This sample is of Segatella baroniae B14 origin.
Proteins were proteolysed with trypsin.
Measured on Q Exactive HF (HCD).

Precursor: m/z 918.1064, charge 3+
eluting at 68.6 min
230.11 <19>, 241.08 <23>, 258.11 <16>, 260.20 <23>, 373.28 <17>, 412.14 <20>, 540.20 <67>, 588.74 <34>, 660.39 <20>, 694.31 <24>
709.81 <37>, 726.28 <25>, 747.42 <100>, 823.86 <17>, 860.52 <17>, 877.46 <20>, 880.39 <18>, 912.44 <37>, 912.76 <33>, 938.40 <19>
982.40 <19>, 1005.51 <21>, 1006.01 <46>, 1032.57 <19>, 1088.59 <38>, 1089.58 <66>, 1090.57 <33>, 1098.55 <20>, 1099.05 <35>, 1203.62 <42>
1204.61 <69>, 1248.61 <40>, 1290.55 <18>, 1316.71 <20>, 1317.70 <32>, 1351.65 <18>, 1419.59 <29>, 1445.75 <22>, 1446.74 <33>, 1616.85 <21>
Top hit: QEGNQWGAEHGIEIDGNGISSAEILK (prob. 90%)
Modified residues: none; Monoisotopic mass: 2751.3100 Da; Error: -4.6 ppm; Share of listed intensity explained: 66%; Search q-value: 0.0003; Protein: TonB-dependent receptor (PBR_1563, D8DTX7); Protein positions: 186-211; Organism: Segatella baroniae; Observed mass: 2751.297 Da; Order taken from the database: Q1-E2, G3-Q5, G7-I12, G16-G18, S21-E23, L25-K26
Assigned peaks:
230.11 <19> a2, 241.08 <23> b2-NH3, 258.11 <16> b2, 260.20 <23> y2, 373.28 <17> y3, 412.14 <20> ?, 540.20 <67> b5-NH3, 588.74 <34> b11-H2O^2, 660.39 <20> y6, 694.31 <24> ?
709.81 <37> b13-H2O^2, 726.28 <25> b6-NH3, 747.42 <100> y7, 823.86 <17> b15-H2O^2, 860.52 <17> y8, 877.46 <20> ?, 880.39 <18> ?, 912.44 <37> parent-NH3^3, 912.76 <33> ?, 938.40 <19> b18-NH3^2
982.40 <19> b9-H2O, 1005.51 <21> y20^2, 1006.01 <46> y20^2 iso1, 1032.57 <19> ?, 1088.59 <38> y11, 1089.58 <66> ?, 1090.57 <33> ?, 1098.55 <20> y21^2, 1099.05 <35> y21^2 iso1, 1203.62 <42> y12
1204.61 <69> ?, 1248.61 <40> ?, 1290.55 <18> b12-NH3, 1316.71 <20> y13, 1317.70 <32> ?, 1351.65 <18> ?, 1419.59 <29> b13-NH3, 1445.75 <22> y14, 1446.74 <33> y14 iso1, 1616.85 <21> ?